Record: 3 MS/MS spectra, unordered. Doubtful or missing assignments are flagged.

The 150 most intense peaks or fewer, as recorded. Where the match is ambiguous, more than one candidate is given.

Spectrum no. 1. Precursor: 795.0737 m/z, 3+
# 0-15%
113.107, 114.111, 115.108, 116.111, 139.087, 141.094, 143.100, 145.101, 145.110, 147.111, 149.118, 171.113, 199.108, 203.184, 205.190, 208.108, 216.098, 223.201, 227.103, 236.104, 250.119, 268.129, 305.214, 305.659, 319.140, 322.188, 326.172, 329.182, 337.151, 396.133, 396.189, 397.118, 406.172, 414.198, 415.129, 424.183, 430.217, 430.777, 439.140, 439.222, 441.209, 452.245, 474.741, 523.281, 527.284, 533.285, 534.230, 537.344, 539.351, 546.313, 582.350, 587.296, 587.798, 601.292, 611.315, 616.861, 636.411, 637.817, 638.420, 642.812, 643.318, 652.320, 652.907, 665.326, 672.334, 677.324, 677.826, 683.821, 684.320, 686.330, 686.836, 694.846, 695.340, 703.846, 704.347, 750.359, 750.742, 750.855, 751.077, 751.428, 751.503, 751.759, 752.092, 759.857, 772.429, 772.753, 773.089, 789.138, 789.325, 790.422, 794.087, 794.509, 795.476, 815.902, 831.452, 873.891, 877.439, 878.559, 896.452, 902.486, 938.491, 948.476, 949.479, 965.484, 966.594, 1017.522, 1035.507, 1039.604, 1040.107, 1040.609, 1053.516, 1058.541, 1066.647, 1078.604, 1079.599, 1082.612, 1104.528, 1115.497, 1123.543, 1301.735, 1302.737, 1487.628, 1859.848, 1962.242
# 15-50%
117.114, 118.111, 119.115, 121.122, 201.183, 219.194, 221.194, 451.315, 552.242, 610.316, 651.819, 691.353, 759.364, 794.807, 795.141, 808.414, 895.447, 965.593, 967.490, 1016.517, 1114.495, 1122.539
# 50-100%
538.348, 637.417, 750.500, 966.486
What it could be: {"[iTRAQ8plex]-M[Oxidation]ASPTSASS[Phospho]PTSQLVSK[iTRAQ8plex]": "very high, 98%"}
Matched intensity: 50%
Fragment annotation: 451.315 y1 | 538.348 y2 | 637.417 y3 | 750.500 y4 | 878.559 y5 | 965.593 y6 | 1066.647 y7 | 582.350 y8^2+ | 452.245 b1 | 523.281 b2 | 610.316 b3 | 808.414 b5 | 895.447 b6 | 966.486 b7 | 1053.516 b8 | 430.777 y5-18^2+ | 616.861 y9-98^2+ | 546.313 b3-64 | 831.452 b6-64 | 877.439 b6-18 | 902.486 b7-64 | 948.476 b7-18 | 1035.507 b8-18 | 1122.539 b9-98 | 1487.628 b12-18 | 938.491 a7 | 171.113 int PT-28 | 199.108 int PT | 216.098 int SQ | 329.182 int SQL | 414.198 int PTSQ | 527.284 int PTSQL | 305.214 tag ion | 113.107 reporter ion | 114.111 reporter ion | 115.108 reporter ion | 116.111 reporter ion | 117.114 reporter ion | 118.111 reporter ion | 119.115 reporter ion | 121.122 reporter ion | 539.351 y2 isotope | 611.315 b3 isotope | 638.420 y3 isotope | 896.452 b6 isotope | 949.479 b7-18 isotope | 966.594 y6 isotope | 967.490 b7 isotope | 1123.543 b9-98 isotope

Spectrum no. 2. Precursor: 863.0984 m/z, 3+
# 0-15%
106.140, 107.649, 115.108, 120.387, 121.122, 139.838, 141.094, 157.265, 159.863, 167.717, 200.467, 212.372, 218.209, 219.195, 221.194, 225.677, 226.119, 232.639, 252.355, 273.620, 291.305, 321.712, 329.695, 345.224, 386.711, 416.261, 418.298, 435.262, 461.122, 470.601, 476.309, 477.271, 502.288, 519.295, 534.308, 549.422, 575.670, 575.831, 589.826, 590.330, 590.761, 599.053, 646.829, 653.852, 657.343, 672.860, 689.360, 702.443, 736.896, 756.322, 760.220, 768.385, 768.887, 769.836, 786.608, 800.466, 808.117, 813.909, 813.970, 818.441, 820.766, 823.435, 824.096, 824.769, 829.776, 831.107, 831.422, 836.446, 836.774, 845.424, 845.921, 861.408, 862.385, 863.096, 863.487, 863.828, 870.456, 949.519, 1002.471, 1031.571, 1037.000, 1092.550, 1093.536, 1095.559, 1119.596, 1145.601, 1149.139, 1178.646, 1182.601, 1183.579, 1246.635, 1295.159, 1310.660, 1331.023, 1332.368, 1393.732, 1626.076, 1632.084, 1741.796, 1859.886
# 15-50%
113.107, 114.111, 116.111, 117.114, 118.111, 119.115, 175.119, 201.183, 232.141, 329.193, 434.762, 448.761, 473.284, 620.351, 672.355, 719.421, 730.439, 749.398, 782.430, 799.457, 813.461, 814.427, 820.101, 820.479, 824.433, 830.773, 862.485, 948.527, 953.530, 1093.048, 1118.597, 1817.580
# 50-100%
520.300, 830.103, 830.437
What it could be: {"[iTRAQ8plex]-SQPLS[Phospho]PGPQQSM[Oxidation]QTVFGAIGR picked at isotope +1": "very high, 99%"}
Matched intensity: 50%
Fragment annotation: 175.119 y1 | 232.141 y2 | 345.224 y3 | 416.261 y4 | 473.284 y5 | 620.351 y6 | 719.421 y7 | 948.527 y9 | 1095.559 y10 | 1182.601 y11 | 1310.660 y12 | 768.385 y14^2+ | 845.424 y16^2+ | 520.300 b2 | 730.439 b4 | 1031.571 y10-64 | 1118.597 y11-64 | 646.829 y12-18^2+ | 502.288 b2-18 | 799.457 b5-98 | 953.530 b7-98 | 1178.646 b9-98 | 1393.732 b11-98 | 702.443 a4 | 830.103 prec-98^3+ | 226.119 int QP | 113.107 reporter ion | 114.111 reporter ion | 115.108 reporter ion | 116.111 reporter ion | 117.114 reporter ion | 118.111 reporter ion | 119.115 reporter ion | 121.122 reporter ion | 768.887 y14^2+ isotope | 800.466 b5-98 isotope | 830.437 prec-98^3+ isotope | 830.773 prec-98^3+ 2nd isotope | 831.107 prec-98^3+ 3rd isotope | 845.921 y16^2+ isotope | 949.519 y9 isotope | 1119.596 y11-64 isotope

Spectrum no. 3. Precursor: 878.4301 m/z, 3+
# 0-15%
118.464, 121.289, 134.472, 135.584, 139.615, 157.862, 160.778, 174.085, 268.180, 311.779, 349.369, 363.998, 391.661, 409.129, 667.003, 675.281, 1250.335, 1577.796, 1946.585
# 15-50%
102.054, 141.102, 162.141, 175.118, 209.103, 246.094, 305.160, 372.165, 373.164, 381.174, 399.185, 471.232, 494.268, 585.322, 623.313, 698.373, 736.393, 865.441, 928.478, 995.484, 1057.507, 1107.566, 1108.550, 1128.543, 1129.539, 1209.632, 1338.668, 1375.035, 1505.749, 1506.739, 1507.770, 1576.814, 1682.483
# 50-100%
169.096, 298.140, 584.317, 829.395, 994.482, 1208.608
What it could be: unassigned

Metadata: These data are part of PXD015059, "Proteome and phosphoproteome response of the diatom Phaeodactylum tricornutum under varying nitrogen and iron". The sample was obtained from Phaeodactylum tricornutum. Data were collected on LTQ Orbitrap Velos.